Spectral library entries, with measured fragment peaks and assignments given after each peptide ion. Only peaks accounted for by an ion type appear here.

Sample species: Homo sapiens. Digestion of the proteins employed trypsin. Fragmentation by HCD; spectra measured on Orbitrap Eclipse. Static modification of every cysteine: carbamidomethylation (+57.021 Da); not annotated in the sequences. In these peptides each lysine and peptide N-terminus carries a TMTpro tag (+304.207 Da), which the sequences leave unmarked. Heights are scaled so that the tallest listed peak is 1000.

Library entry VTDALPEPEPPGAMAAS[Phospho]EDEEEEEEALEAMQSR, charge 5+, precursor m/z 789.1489
pk 175.118 94 y1
pk 199.107 139 int PE-CO
pk 201.086 51 int EA
pk 226.118 37 int PGA
pk 227.102 339 int PE
pk 231.097 44 int EE-CO
pk 241.081 218 int EE-H2O
pk 243.133 52 int LE
pk 245.076 45 int ED
pk 252.134 48 int PPG
pk 259.092 208 int EE
pk 260.106 38 int MQ
pk 262.150 131 y2
pk 305.214 38 whole tag
pk 314.170 37 int EAL
pk 323.171 128 int PPGA
pk 324.155 104 int PEP
pk 370.124 85 int EEE-H2O
pk 373.182 55 y3-NH3
pk 376.287 37 a1
pk 388.134 86 int EEE
pk 390.209 154 y3
pk 404.282 165 b1
pk 453.197 126 int PEPE
pk 454.211 93 int PPGAM
pk 521.249 267 y4
pk 525.248 96 int PPGAMA
pk 549.266 96 int PEPPGA
pk 592.286 508 y5
pk 620.357 625 b3
pk 663.399 67 a4
pk 691.394 1000 b4
pk 703.318 67 y6-H2O
pk 721.328 572 y6
pk 776.482 98 a5
pk 804.477 777 b5
pk 834.411 327 y7
pk 905.448 251 y8
pk 1030.571 124 b7
pk 1034.490 144 y9
pk 1163.531 122 y10
pk 1256.667 72 b9
pk 1292.575 58 y11
pk 1421.616 45 y12
Confidence: secure, 99%

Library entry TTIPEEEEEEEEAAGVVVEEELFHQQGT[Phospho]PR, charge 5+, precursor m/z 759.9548
pk 120.081 54 imm(F)
pk 171.149 86 int VV-CO
pk 175.119 112 y1
pk 199.107 94 int PE-CO
pk 199.144 57 int VV
pk 227.102 189 int PE
pk 229.118 55 int VE
pk 231.097 70 int EE-CO
pk 241.081 317 int EE-H2O
pk 256.165 68 int GVV
pk 259.092 323 int EE
pk 272.171 800 y2
pk 356.144 193 int PEE
pk 370.124 183 int EEE-H2O
pk 388.134 165 int EEE
pk 406.262 126 b1
pk 412.229 51 y4-H3PO4
pk 479.314 49 a2
pk 485.187 169 int PEEE
pk 489.299 213 b2-H2O
pk 507.309 625 b2
pk 540.288 48 y5-H3PO4
pk 592.398 233 a3
pk 602.383 156 b3-H2O
pk 614.229 137 int PEEEE
pk 620.393 1000 b3
pk 662.324 55 y11-H3PO4++
pk 668.346 99 y6-H3PO4
pk 726.845 90 y12-H3PO4++
pk 743.271 136 int PEEEEE
pk 775.834 58 y12++
pk 776.380 128 y13-H3PO4++
pk 805.404 167 y7-H3PO4
pk 825.367 105 y13++
pk 825.914 91 y14-H3PO4++
pk 846.487 88 b5
pk 874.901 68 y14++
pk 903.380 61 y7
pk 903.957 54 y16-H3PO4++
pk 952.471 139 y8-H3PO4
pk 975.528 71 b6
pk 1050.447 51 y8
pk 1065.554 67 y9-H3PO4
pk 1104.570 58 b7
pk 1194.596 53 y10-H3PO4
pk 1323.639 56 y11-H3PO4
pk 1452.681 69 y12-H3PO4
Confidence: secure, 99%

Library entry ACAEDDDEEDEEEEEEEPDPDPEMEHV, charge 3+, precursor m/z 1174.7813
pk 110.071 204 imm(H)
pk 185.091 180 int PD-CO
pk 199.107 90 int EP-CO
pk 213.086 580 int PD
pk 217.081 114 int ED-CO
pk 227.065 96 int ED-H2O
pk 227.102 278 int EP
pk 231.097 169 int EE-CO
pk 237.134 85 y2-H2O
pk 241.081 930 int EE-H2O
pk 245.076 334 int ED
pk 249.097 108 int EH-H2O
pk 255.144 631 y2
pk 259.092 555 int EE
pk 267.108 124 int EH
pk 305.214 63 whole tag
pk 324.118 108 int EPD-H2O
pk 328.113 134 int DPD
pk 342.129 96 int EPD
pk 346.087 76 int DDD
pk 348.256 87 a1
pk 356.108 196 int DEE-H2O
pk 358.142 170 int PEM
pk 366.176 111 y3-H2O
pk 370.123 211 int EEE-H2O
pk 374.118 149 int DEE
pk 376.251 398 b1
pk 384.187 122 y3
pk 388.134 123 int EEE
pk 398.148 82 int MEH
pk 425.166 146 int PDPD
pk 439.181 156 int EPDP
pk 487.184 244 int PEME
pk 508.286 73 a2
pk 515.227 197 y4
pk 536.281 394 b2
pk 570.221 73 int PDPEM
pk 579.323 76 a3
pk 607.318 361 b3
pk 624.243 285 int PEMEH
pk 699.263 148 int PDPEME
pk 708.365 67 a4
pk 723.310 129 y6-H2O
pk 736.360 438 b4
pk 741.321 1000 y6
pk 851.386 273 b5
pk 953.400 464 y8
pk 966.413 310 b6
pk 1081.439 442 b7
pk 1165.478 215 y10
pk 1182.486 77 a8
pk 1210.481 271 b8
pk 1339.523 200 b9
pk 1454.550 143 b10
pk 1583.591 76 b11
Confidence: secure, 99%

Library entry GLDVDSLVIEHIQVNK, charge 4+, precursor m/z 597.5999
pk 110.071 127 imm(H)
pk 173.128 63 int SL-CO
pk 185.164 44 int LV-CO
pk 187.107 39 int DV-CO
pk 201.123 35 int SL
pk 213.159 33 int LV
pk 215.102 54 int DV
pk 223.155 80 int HI-CO
pk 249.098 69 int EH-H2O
pk 251.150 66 int HI
pk 267.108 123 int EH
pk 298.139 43 int DSL-H2O
pk 300.191 22 int SLV
pk 305.214 74 whole tag
pk 316.150 25 int DSL
pk 362.182 46 int IEH-H2O
pk 362.236 96 b1
pk 379.208 31 int HIQ
pk 380.192 235 int IEH
pk 415.219 23 int VDSL
pk 447.325 36 a2
pk 451.320 169 y1
pk 475.320 179 b2
pk 479.261 119 int VIEH
pk 493.276 48 int IEHI
pk 508.251 34 int EHIQ
pk 513.307 24 y6-NH3++
pk 521.820 129 y6++
pk 548.336 32 y2-NH3
pk 565.363 316 y2
pk 586.341 36 y7++
pk 590.347 1000 b3
pk 642.883 98 y8++
pk 664.431 203 y3
pk 683.904 29 y9-NH3++
pk 689.415 170 b4
pk 692.416 135 y9++
pk 774.477 35 y4-H2O
pk 775.463 104 y4-NH3
pk 792.488 260 y4
pk 804.441 237 b5
pk 863.478 23 a6
pk 873.462 273 b6-H2O
pk 891.473 201 b6
pk 905.572 139 y5
pk 986.545 42 b7-H2O
pk 1004.557 46 b7
pk 1042.631 30 y6
Confidence: secure, 99%